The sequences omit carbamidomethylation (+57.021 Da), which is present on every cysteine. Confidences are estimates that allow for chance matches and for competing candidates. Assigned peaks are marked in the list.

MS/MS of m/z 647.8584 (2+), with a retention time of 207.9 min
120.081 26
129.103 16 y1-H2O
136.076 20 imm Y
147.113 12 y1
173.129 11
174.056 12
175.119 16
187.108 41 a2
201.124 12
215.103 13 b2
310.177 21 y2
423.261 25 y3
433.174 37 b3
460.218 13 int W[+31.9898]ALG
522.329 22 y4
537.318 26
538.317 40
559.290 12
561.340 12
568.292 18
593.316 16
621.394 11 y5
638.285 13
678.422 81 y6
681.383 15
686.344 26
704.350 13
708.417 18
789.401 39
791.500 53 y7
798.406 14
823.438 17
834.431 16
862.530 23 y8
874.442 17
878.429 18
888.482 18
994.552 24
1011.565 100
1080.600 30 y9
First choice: DVW[+31.9898]ALGVVLYK (probable)
Mods: dioxidation on W3
Theoretical neutral mass: 1293.6969 Da
Precursor mass error: +4.1 ppm
Matched intensity: 43%
Bond coverage: 9 of 10
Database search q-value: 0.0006
Neutral mass: 1293.702 Da

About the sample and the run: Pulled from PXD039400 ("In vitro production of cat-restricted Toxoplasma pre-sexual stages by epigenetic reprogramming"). Species listed for the study: Homo sapiens and Toxoplasma gondii RH. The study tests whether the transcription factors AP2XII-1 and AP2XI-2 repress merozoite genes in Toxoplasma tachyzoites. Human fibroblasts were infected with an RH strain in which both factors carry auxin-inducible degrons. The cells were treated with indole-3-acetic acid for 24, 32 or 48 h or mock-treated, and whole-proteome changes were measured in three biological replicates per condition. Experimental condition: strain: RH AP2XII-1 mAID / AP2XI-2 mAID; material: infected human foreskin fibroblast cells; genotype: AP2XII-1 and AP2XI-2 conditional double knockdown (auxin-inducible degron); treatment: indole-3-acetic acid (AP2 depletion); time: 48 h; medium: DMEM with 10% fetal bovine serum. Protein digestion was performed with trypsin. For these measurements the instrument was Q Exactive HF.